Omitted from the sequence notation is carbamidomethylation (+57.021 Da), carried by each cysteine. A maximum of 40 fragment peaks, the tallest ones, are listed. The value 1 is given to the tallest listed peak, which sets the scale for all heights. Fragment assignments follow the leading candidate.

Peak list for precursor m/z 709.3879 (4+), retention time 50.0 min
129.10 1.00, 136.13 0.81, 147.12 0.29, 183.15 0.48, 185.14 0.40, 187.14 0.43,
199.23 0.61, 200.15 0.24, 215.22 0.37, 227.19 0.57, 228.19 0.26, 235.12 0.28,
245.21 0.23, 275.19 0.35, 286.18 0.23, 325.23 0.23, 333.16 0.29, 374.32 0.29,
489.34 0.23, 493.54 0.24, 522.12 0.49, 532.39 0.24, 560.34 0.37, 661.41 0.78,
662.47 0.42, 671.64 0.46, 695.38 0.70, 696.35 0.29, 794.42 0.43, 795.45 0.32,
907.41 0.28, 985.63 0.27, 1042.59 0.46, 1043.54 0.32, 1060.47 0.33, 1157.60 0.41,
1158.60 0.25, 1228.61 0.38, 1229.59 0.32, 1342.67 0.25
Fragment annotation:
147.12: y1
275.19: y2
374.32: y3
489.34: y4
245.21: y4^2
560.34: y5
661.41: y6
985.63: y9
493.54: y9^2
1042.59: y10
1157.60: y11
1228.61: y12
671.64: y13^2
532.39: b5
695.38: b6
794.42: b7
907.41: b8
183.15: b2-NH3
129.10: y1-H2O or b3^2
136.13: immonium Y
662.47: y6 isotope
696.35: b6 isotope
1043.54: y10 isotope
1158.60: y11 isotope
1229.59: y12 isotope
Candidate: AKGFQYVLDGSTLLLADGPNITADVKK
Assignment confidence: secure, 99%
Modified residues: none
Monoisotopic mass: 2833.5226 Da
Share of listed intensity explained: 66%
Observed mass: 2833.522 Da

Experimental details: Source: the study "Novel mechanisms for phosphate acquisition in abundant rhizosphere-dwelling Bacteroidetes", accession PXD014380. The sample material stems from Flavobacterium sp. 316. Sample details: strain: DSM2064 (UW101); treatment: phosphate deplete; dose: 50 µM KH2PO4; medium: Minimal A medium with glucose. Cleaved with trypsin. Run on Orbitrap Fusion ETD. Fragment masses are of low resolution, good to about 0.5 m/z.